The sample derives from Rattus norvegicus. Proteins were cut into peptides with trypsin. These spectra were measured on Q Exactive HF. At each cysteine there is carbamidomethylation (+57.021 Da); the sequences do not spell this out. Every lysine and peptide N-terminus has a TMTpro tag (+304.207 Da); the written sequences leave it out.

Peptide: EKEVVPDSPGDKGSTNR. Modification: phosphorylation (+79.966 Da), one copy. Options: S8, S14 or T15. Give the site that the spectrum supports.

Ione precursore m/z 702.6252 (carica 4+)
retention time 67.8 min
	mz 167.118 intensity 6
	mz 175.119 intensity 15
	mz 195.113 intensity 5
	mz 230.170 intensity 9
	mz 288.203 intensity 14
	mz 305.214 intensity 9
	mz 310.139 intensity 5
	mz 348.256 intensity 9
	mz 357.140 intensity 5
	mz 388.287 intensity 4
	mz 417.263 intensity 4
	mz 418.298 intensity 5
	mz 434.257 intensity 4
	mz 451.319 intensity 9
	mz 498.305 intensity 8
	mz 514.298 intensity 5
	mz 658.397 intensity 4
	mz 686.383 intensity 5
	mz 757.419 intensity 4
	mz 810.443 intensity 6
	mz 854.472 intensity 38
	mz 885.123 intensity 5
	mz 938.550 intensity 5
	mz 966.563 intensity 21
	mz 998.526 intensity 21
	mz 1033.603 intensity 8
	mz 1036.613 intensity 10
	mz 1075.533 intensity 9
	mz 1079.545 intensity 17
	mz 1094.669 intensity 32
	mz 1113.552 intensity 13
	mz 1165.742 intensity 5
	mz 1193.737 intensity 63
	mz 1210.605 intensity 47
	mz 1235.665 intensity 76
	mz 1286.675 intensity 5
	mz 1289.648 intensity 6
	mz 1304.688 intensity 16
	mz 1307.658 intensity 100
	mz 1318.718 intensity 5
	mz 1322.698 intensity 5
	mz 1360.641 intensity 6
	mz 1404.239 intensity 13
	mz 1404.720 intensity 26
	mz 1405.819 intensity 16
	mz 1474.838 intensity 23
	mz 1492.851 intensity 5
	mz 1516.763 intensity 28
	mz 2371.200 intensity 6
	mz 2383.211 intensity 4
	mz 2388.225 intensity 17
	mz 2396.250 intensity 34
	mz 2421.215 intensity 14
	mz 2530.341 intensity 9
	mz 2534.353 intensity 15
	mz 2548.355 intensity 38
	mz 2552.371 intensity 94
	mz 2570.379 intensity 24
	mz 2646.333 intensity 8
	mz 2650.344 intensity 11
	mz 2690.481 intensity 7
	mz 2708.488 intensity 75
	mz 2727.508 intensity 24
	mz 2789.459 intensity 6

The signal assigned to y6 at 966.563 and y9 at 1235.665 is compatible with S8 and not with S14. Ion(s) y6 at 966.563 and y9 at 1235.665: match for S8, no match for T15. The modified site is S8, giving EKEVVPDS(+79.97)PGDKGSTNR.

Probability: 0.99
Identified fragments: 175.119 is y1, 305.214 is cleaved tag, 434.257 is b1, 498.305 is b3²⁺, 966.563 is y6, 1094.669 is b4, 1165.742 is a5, 1193.737 is b5, 1235.665 is y9, 1304.688 is y10-H3PO4, 1404.239 is p²⁺, 1405.819 is b7, 1474.838 is b8-H3PO4, 1516.763 is y12-H3PO4